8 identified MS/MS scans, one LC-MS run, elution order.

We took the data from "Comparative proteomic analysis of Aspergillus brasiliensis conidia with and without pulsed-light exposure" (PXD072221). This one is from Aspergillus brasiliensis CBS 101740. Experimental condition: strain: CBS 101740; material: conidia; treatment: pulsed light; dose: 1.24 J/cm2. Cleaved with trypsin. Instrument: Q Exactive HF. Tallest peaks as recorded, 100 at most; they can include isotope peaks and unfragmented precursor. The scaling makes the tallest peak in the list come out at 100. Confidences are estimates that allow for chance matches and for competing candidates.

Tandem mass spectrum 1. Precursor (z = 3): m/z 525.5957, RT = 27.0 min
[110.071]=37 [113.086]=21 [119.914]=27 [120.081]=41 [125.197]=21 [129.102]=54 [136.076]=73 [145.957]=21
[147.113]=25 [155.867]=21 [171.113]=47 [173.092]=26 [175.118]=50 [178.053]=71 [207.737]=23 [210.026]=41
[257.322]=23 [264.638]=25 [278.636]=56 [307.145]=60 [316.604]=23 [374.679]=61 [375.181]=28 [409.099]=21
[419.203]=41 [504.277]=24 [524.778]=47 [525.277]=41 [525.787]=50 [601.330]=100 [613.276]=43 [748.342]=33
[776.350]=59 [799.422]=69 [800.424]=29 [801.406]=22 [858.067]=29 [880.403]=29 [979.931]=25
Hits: {"RFDHGYPTPSLER": "99%"}
Modified residues: none
Intensity explained: 42%
Bond coverage: 7 of 12
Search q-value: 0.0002
Precursor neutral mass: 1573.765 Da
Stretches of unproven order: R1-D3, P7-T8, S10-E12
Fragment matches: y1 +R (175.118); y4 +SLE (504.277); y5 +P (601.330); y7 +PT (799.422); b3 +RFD (419.203); b4++ +H (278.636); b5++ +G (307.145); b6 +Y (776.350); Imm-H (110.071); Imm-F (120.081); Imm-Y (136.076); y7 iso1 (800.424)

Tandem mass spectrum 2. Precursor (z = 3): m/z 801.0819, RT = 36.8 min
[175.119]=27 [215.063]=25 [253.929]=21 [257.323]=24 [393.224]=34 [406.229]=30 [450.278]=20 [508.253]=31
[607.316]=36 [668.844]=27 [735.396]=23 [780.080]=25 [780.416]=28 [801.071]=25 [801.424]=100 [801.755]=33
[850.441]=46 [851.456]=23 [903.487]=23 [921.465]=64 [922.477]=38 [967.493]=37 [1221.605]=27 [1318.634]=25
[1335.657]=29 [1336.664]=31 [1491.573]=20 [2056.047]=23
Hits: {"KAHLM(ox)EIQVNGGSVADKVDFAR": "90%"}
Modified residues: oxidation on M5
Intensity explained: 51%
Bond coverage: 11 of 21
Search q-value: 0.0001
Precursor neutral mass: 2400.224 Da
Stretches of unproven order: K1-L4, M5-Q8, G11-V14, F20-A21
Fragment matches: y1 +R (175.119); y3 +FA (393.224); y4 +D (508.253); y5 +V (607.316); y6 +K (735.396); y7 +D (850.441); y8 +A (921.465); y12 (1221.605); y13 +N (1335.657); b4 (450.278); b8 (967.493); y13-NH3 (1318.634); p+++ (801.071); y13 iso1 (1336.664)

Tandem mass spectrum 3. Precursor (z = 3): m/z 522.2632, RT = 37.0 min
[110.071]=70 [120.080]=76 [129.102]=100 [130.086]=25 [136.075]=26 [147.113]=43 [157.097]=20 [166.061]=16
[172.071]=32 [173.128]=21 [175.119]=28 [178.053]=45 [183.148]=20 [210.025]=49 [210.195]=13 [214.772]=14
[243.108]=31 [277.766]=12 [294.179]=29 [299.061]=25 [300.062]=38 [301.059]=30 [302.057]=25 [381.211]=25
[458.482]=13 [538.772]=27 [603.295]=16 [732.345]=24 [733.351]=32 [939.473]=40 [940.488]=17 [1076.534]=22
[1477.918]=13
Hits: {"VGNAFHTNTELSFK": "99%"}
Modified residues: none
Intensity explained: 57%
Bond coverage: 7 of 13
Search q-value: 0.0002
Precursor neutral mass: 1563.768 Da
Stretches of unproven order: N3-F5, T7-L11
Fragment matches: y1 +K (147.113); y2 +F (294.179); y3 +S (381.211); y8 (939.473); y9 +H (1076.534); y9++ (538.772); y13++ (733.351); b2 +VG (157.097); y1-NH3 (130.086); y10-H2O++ (603.295); a2 (129.102); internal GN (172.071); internal GNA (243.108); Imm-H (110.071); Imm-F (120.080)

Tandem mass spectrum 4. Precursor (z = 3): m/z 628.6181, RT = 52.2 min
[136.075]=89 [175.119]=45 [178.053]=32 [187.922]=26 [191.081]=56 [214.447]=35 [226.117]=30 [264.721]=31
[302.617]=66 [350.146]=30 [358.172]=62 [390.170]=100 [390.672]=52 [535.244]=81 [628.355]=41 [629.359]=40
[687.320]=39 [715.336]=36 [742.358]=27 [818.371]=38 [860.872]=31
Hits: {"YWLSHMLSSPM(ox)ASSDR": "90%"}
Modified residues: oxidation on M11
Intensity explained: 61%
Bond coverage: 7 of 15
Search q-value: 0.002
Precursor neutral mass: 1882.832 Da
Stretches of unproven order: L3-H5, L7-S9, P10-M11, A12-D15
Fragment matches: y1 +R (175.119); y5 (535.244); y7++ +PM(ox) (390.170); y15++ (860.872); b2 +YW (350.146); b5 +LSH (687.320); b6 +M (818.371); y7-CH4SO (715.336); y7-CH4SO++ (358.172); Imm-Y (136.075); y7++ iso1 (390.672)

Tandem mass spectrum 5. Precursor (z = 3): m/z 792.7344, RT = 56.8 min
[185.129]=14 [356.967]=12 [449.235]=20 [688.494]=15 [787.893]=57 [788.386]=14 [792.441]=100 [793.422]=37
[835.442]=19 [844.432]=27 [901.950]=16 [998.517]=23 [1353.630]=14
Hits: {"ALQNFDLPQDHVYSVTVGASSK": "90%"}
Modified residues: none
Intensity explained: 48%
Bond coverage: 7 of 21
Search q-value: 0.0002
Precursor neutral mass: 2375.181 Da
Stretches of unproven order: A1-L2, Q3-F5, P8-V12, S14-V17, G18-K22
Fragment matches: y5 (449.235); y9 (835.442); y10 +Y (998.517); y15++ (787.893); y16++ +L (844.432); y17++ +D (901.950); b2 +AL (185.129)

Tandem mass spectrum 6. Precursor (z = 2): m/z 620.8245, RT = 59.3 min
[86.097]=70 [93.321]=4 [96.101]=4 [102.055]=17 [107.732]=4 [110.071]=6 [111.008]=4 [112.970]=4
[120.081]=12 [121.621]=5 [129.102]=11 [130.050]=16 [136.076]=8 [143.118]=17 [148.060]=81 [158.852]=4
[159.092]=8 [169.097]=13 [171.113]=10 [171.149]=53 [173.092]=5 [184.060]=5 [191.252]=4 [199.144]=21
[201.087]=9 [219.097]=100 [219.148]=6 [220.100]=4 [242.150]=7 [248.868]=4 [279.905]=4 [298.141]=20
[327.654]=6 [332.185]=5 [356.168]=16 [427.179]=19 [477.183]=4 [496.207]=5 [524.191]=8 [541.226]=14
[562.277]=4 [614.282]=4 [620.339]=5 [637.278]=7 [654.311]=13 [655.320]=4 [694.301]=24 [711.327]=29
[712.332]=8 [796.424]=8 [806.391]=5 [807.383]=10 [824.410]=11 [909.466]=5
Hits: {"VVPAEENLGLAE": "90%"}
Modified residues: none
Intensity explained: 66%
Bond coverage: 4 of 11
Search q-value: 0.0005
Precursor neutral mass: 1239.634 Da
Stretches of unproven order: P3-G9
Fragment matches: y1 +E (148.060); y2 +A (219.097); b2 +VV (199.144); b9 (909.466); y1-H2O (130.050); y2-H2O (201.087); a2 (171.149); internal LG-CO (143.118); internal PA (169.097); internal LG (171.113); internal GLA (242.150); internal PAE (298.141); internal PAEE (427.179); internal PAEEN (541.226); internal PAEENL (654.311); Imm-L/I (86.097); Imm-E (102.055); y2 iso1 (220.100); internal PAEENL iso1 (655.320)

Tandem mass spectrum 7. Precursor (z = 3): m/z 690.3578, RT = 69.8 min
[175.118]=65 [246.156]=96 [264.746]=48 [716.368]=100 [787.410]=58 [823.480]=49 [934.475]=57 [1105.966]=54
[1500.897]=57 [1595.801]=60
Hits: {"IAMVDNHAVLAFAGLNADAR": "90%"}
Modified residues: none
Intensity explained: 58%
Bond coverage: 5 of 19
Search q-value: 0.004
Precursor neutral mass: 2068.052 Da
Stretches of unproven order: I1-A11, G14-D18
Fragment matches: y1 +R (175.118); y2 +A (246.156); y7 (716.368); y8 +A (787.410); y9 +F (934.475)

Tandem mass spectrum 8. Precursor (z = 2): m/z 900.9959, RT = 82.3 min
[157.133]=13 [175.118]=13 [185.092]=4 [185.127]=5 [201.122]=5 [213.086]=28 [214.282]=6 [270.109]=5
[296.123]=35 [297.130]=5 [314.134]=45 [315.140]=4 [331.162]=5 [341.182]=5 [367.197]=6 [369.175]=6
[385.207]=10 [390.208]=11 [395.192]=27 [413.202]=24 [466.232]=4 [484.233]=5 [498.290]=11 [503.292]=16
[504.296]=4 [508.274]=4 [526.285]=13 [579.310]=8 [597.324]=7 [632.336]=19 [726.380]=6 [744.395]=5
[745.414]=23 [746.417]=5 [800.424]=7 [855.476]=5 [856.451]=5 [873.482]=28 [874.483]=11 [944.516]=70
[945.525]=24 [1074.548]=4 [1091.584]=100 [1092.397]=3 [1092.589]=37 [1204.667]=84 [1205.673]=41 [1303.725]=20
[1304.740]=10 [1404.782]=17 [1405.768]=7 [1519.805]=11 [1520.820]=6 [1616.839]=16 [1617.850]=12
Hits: {"ALPDTVLFAQLELTNR": "99%"}
Modified residues: none
Intensity explained: 86%
Bond coverage: 13 of 15
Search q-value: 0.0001
Precursor neutral mass: 1799.977 Da
Stretches of unproven order: A1-L2, T14-N15
Fragment matches: y1 +R (175.118); y3 +TN (390.208); y4 +L (503.292); y5 +E (632.336); y6 +L (745.414); y7 +Q (873.482); y8 +A (944.516); y9 +F (1091.584); y10 +L (1204.667); y11 +V (1303.725); y12 +T (1404.782); y13 +D (1519.805); y14 +P (1616.839); b2 +AL (185.127); b6 (597.324); y7-H2O (855.476); y7-NH3 (856.451); y9-NH3 (1074.548); y14-NH3++ (800.424); b6-H2O (579.310); a2 (157.133); internal PD-CO (185.092); internal TV (201.122); internal PD (213.086); internal PDT-H2O (296.123); internal PDT (314.134); internal PDTV (413.202); internal PDTVL (526.285); internal PDT iso1 (315.140); y4 iso1 (504.296); y6 iso1 (746.417); y7 iso1 (874.483); y8 iso1 (945.525); y9 iso1 (1092.589); y10 iso1 (1205.673); y13 iso1 (1520.820); y14 iso1 (1617.850)